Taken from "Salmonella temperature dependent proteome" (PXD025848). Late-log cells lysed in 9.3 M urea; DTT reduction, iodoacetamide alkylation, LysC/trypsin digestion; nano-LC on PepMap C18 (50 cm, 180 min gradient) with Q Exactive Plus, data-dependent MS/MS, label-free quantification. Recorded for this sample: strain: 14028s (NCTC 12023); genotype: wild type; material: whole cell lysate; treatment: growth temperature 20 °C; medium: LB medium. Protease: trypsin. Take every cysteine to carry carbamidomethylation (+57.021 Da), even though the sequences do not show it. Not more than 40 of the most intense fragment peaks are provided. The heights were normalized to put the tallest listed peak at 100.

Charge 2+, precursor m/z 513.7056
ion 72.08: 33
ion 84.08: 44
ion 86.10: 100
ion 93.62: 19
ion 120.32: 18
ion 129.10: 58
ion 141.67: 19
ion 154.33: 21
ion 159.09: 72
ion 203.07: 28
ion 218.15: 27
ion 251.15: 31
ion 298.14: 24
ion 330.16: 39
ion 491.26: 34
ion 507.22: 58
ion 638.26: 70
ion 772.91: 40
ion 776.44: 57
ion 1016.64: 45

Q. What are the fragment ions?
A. 218.15 y2 +AK, 507.22 y4 +EC, 638.26 y5 +M, 203.07 b2 +SD, 129.10 y1-H2O, 84.08 immonium K-NH3, 159.09 immonium W

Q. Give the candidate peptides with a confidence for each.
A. SDWMECAK
Conf.: 99%

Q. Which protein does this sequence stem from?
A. ATP-dependent 6-phosphofructokinase (pfkA, P65692, Salmonella typhimurium), residues 310 to 317; number of other genes with the same peptide: 4.